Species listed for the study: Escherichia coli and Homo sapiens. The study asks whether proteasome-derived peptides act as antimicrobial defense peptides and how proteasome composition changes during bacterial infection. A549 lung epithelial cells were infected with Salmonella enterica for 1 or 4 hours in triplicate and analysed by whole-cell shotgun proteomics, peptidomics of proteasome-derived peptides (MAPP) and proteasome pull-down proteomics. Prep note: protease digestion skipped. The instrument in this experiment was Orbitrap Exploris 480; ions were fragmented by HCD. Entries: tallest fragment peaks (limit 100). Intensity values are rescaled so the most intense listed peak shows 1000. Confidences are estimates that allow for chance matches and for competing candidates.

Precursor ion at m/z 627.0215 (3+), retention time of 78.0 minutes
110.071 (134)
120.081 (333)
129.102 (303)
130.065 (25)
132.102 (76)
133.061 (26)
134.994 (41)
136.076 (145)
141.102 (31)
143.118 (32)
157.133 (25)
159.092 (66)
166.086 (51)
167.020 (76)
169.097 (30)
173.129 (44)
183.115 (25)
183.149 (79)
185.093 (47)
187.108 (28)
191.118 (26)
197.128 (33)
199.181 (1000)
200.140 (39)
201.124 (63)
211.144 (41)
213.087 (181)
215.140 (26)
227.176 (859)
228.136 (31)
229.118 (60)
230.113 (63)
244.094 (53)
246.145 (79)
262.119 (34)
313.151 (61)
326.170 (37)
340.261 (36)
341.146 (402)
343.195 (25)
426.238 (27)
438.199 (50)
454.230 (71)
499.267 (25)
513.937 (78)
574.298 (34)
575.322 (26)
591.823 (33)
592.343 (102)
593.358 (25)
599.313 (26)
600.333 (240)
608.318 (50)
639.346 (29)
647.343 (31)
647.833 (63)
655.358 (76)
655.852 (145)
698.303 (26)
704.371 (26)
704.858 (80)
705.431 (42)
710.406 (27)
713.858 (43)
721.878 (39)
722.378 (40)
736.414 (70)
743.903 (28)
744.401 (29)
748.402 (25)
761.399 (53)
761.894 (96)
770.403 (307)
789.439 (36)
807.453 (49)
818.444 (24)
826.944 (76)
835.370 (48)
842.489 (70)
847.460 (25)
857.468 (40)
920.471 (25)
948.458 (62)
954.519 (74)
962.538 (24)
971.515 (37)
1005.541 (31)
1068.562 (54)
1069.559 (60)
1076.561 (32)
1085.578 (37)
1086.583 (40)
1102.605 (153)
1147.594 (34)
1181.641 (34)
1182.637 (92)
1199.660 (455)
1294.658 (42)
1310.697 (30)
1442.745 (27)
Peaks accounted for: y1 +L at 132.102 | y2 +N at 246.145 | y5 +KAF at 592.343 | y6 +L at 705.431 | y7 +H at 842.489 | y9 +PY at 1102.605 | y10 +P at 1199.660 | y10(2+) at 600.333 | y12 +DQ at 1442.745 | y12(2+) at 721.878 | y13(2+) +P at 770.403 | y13(3+) at 513.937 | y14(2+) +L at 826.944 | b2 +LL at 227.176 | b3 +L at 340.261 | y2-18 at 228.136 | y2-17 at 229.118 | y5-17 at 575.322 | y9-17 at 1085.578 | y10-17 at 1182.637 | y10-17(2+) at 591.823 | y11-17 at 1310.697 | y11-17(2+) at 655.852 | y13-18(2+) at 761.399 | y13-17(2+) at 761.894 | a2 at 199.181 | internal LP-28 at 183.149 | internal PD-28 at 185.093 | internal KA at 200.140 | internal LP at 211.144 | internal PD at 213.087 | internal DQ at 244.094 | internal FN at 262.119 | internal LPD at 326.170 | internal PDQ at 341.146 | internal PDQP at 438.199 | internal LPDQ at 454.230 | internal PPYHL at 608.318 | internal PPYHLK at 736.414 | imm(H) at 110.071 | imm(F) at 120.081 | imm(Y) at 136.076 | y12(2+)+i at 722.378 | y9-17+i at 1086.583
Matches:
1) LLLPDQPPYHLKAFNL - very high
Molecular formula: C91H139N21O22 | Calculated monoisotopic mass: 1878.0404 Da | Mass error: +1.2 ppm | Explained intensity: 71% | Backbone bonds with an ion: 10 of 15 | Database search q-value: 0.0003 | From protein: Ubiquitin/ISG15-conjugating enzyme E2 L6 (UBE2L6, O14933) | Position in protein: 38-53 | Taxon: Homo sapiens | Residues whose order the peaks leave open: D5-Q6, P8-Y9, K12-F14